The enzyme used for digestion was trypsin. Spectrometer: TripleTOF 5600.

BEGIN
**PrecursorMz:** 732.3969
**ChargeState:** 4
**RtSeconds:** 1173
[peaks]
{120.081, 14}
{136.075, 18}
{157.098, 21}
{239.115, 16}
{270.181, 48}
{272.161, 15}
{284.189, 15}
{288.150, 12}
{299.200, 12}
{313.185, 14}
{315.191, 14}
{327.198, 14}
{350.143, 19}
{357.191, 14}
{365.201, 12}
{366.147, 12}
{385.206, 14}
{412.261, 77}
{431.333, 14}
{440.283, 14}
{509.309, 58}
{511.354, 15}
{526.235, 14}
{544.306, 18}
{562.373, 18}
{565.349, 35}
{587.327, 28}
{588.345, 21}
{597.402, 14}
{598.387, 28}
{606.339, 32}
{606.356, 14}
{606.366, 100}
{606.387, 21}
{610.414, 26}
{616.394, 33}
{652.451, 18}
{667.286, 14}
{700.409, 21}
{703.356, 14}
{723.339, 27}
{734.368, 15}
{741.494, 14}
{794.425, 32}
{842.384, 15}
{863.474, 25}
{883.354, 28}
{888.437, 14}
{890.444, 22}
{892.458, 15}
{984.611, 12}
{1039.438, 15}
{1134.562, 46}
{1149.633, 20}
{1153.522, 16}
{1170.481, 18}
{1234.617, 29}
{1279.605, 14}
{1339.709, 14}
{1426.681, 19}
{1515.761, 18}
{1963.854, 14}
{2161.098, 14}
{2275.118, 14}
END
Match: GVIIGVIDTGIIPDHPSFSDVGMPPPPAK
How sure: doubtful, 30%
Lower-ranked matches: GVIIGVIDTGILPDHPSFSDVGMPPPPAK (doubtful, 30%); GVIIGVLDTGILPDHPSFSDVGMPPPPAK (doubtful, 30%)
The sequence fits with Ile and with Leu.
Observed mass: 2925.558 Da
Annotated peaks (top candidate): y4 (412.26), y5 (509.31), y6 (606.36), y8 (794.43), y14 (1426.68), y17++ (888.44), y22 (2275.12), b2 (157.10), b3 (270.18), b5 (440.28), b7 (652.45), internal TGI (272.16), internal GVID (385.21), F immonium (120.08)